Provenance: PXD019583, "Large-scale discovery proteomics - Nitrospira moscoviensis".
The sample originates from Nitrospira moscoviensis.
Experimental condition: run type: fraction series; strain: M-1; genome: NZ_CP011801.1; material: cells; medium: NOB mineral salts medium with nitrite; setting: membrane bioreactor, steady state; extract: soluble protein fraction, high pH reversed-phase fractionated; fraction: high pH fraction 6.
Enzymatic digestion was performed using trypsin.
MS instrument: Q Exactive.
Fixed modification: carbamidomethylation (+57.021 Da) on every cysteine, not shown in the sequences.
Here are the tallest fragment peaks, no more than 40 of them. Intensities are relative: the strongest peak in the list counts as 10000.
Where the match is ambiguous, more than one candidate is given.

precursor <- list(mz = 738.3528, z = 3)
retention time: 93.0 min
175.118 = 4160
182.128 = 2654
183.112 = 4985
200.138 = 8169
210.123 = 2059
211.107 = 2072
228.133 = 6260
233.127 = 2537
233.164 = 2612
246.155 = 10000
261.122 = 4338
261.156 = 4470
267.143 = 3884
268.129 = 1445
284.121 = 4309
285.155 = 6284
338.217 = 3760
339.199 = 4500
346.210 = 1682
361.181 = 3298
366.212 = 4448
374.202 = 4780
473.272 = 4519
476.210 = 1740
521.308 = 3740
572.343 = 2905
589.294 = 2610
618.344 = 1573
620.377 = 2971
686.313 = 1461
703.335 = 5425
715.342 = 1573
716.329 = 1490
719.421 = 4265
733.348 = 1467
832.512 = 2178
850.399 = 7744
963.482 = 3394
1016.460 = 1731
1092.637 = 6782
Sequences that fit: {"IFENQTPADYALFNLDDAR": "very high"}
Modified residues: none; Precursor error: -3.2 ppm; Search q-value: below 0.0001; Protein: UDP-N-acetylmuramoylalanine--D-glutamate ligase (murD, A0A0K2G7V7); Protein positions: 221-239; Protein's organism: Nitrospira moscoviensis; Precursor neutral mass: 2212.037 Da
Fragment ions: 246.16 -> y2; 850.40 -> y7; 703.34 -> y6; 261.16 -> b2; 284.12 -> internal PAD; 175.12 -> y1; 963.48 -> y8; 361.18 -> y3; 233.16 -> a2; 589.29 -> y5; 476.21 -> y4; 1016.46 -> b9; 715.34 -> b6-H2O; 716.33 -> b6-NH3; 733.35 -> b6; 686.31 -> y6-NH3
Probably mixed in: QVGVPYIVVFLNK (2+, m/z 738.43): 228.13 -> b2; 285.16 -> b3; 521.31 -> y4; 620.38 -> y5; 1092.64 -> y9